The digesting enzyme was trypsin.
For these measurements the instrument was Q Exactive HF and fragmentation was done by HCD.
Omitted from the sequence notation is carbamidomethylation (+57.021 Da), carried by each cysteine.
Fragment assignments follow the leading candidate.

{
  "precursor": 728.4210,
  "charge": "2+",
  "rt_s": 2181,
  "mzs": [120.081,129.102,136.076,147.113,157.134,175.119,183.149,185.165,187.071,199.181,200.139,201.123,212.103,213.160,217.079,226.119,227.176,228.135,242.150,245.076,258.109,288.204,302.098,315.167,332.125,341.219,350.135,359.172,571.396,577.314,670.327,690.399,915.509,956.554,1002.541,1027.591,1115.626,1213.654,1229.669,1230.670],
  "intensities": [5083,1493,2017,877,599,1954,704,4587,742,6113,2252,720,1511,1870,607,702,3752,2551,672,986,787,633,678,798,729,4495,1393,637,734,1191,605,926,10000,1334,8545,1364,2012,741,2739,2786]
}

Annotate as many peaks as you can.
175.119 y1 +R | 288.204 y2 +I | 577.314 y5 +GMT | 690.399 y6 +L | 915.509 y8 +PQ | 1002.541 y9 +S | 1115.626 y10 +I | 1229.669 y11 +N | 227.176 b2 +II | 341.219 b3 +N | 199.181 a2 | 200.139 internal IN-CO | 201.123 internal IS | 226.119 internal PQ | 228.135 internal IN | 242.150 internal QL | 315.167 internal NIS | 1230.670 y11 M+1

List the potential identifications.
IINISPQLGMTIR
Probability correct: 99%